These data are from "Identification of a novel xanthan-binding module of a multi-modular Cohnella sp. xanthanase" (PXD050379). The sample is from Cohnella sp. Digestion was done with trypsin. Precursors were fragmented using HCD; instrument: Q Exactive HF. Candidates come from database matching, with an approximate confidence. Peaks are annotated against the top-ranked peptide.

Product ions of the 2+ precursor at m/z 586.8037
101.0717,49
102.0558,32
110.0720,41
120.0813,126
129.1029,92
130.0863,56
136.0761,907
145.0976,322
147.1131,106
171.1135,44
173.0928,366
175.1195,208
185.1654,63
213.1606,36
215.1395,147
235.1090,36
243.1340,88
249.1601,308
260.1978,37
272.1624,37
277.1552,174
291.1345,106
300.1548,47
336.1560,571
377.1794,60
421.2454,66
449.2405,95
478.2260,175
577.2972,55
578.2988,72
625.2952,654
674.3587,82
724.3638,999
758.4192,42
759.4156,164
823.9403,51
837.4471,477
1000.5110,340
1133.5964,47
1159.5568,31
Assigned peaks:
mz,ion
175.1195,y1
377.1794,y3
478.2260,y4
625.2952,y5
724.3638,y6
837.4471,y7
1000.5110,y8
173.0928,b2
336.1560,b3
449.2405,b4
145.0976,a2
421.2454,a4
185.1654,IV-CO internal
213.1606,IV internal
235.1090,AY internal
249.1601,YI-CO internal
277.1552,YI internal
120.0813,imm(F)
136.0761,imm(Y)
Sequence: TAYIVFTSDR
Reliability: 0.55
Next best: TAYVIFTSDR (0.15); something unlisted (0.30)
Observed mass: 1171.593 Da